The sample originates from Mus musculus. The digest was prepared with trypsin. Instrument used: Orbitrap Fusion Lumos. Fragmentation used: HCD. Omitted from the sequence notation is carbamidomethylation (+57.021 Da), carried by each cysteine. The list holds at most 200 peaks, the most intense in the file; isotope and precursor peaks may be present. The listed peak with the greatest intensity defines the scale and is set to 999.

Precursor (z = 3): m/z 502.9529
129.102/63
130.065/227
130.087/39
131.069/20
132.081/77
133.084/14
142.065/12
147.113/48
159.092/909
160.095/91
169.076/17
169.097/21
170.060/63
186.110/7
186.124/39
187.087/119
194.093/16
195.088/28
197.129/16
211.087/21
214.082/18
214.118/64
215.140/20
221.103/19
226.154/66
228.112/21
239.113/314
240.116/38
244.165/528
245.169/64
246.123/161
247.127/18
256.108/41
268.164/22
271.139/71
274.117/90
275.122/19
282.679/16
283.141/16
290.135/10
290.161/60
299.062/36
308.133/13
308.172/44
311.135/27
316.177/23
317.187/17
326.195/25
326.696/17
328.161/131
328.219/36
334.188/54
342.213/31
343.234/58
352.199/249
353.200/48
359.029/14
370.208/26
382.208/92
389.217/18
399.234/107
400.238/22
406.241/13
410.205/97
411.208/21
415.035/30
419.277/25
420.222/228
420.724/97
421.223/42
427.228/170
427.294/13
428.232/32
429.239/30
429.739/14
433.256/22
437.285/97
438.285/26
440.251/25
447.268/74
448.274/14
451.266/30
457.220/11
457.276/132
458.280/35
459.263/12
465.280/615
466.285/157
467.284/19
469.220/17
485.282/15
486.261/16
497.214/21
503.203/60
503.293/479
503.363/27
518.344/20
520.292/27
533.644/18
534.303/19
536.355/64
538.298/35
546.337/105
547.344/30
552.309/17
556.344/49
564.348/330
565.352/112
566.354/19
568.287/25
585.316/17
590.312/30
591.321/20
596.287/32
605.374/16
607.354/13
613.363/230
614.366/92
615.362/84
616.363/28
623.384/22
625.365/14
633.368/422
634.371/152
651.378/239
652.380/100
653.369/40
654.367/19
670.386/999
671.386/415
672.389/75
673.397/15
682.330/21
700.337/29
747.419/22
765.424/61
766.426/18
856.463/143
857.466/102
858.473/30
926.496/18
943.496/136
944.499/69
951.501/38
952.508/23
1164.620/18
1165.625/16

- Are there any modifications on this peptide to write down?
  No reportable modification.

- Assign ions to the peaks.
  - 147.113: y1
- 244.165: y2
- 343.234: y3
- 457.276: y4
- 556.344: y5
- 613.363: y6
- 670.386: y7
- 856.463: y8
- 943.496: y9
- 239.113: b2
- 352.199: b3
- 465.280: b4
- 564.348: b5
- 282.679: b5++
- 651.378: b6
- 326.195: b6++
- 951.501: b9
- 1164.620: b11
- 129.102: y1-H2O
- 130.087: y1-NH3
- 226.154: y2-H2O
- 440.251: y4-NH3
- 420.222: y8-NH3++
- 221.103: b2-H2O
- 334.188: b3-H2O
- 447.268: b4-H2O
- 546.337: b5-H2O
- 633.368: b6-H2O
- 317.187: b6-H2O++
- 437.285: a4
- 536.355: a5
- 623.384: a6
- 186.124: int(VN-CO)
- 197.129: int(VP)
- 214.118: int(VN)
- 215.140: int(TI)
- 246.123: int(SW-CO)
- 256.108: int(SW-H2O)
- 271.139: int(GVN)
- 274.117: int(SW)
- 328.161: int(GGVN)
- 328.219: int(TII)
- 370.208: int(GVNV)
- 159.092: immonium W
- 160.095: immonium W M+1
- 240.116: b2 M+1
- 245.169: y2 M+1
- 247.127: int(SW-CO) M+1
- 275.122: int(SW) M+1
- 326.696: b6++ M+1
- 353.200: b3 M+1
- 420.724: y8-NH3++ M+1
- 421.223: y8-NH3++ M+2
- 438.285: a4 M+1
- 448.274: b4-H2O M+1
- 458.280: y4 M+1
- 466.285: b4 M+1
- 547.344: b5-H2O M+1
- 565.352: b5 M+1
- 566.354: b5 M+2
- 614.366: y6 M+1
- 634.371: b6-H2O M+1
- 652.380: b6 M+1
- 671.386: y7 M+1
- 672.389: y7 M+2
- 673.397: y7 M+3
- 857.466: y8 M+1
- 858.473: y8 M+2
- 944.499: y9 M+1
- 952.508: b9 M+1
- 1165.625: b11 M+1

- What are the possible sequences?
  HTIIVSWGGVNVPK, 0.99

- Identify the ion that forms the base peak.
  That's y7 at m/z 670.386, in other words the last 7 residues (GGVNVPK), charge 1+.

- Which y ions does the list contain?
  y1, y2, y3, y4, y5, y6, y7, y8 and y9.

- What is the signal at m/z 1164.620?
  That's b11 at m/z 1164.620, in other words the first 11 residues (HTIIVSWGGVN), charge 1+.

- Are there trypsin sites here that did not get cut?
  Count: 0.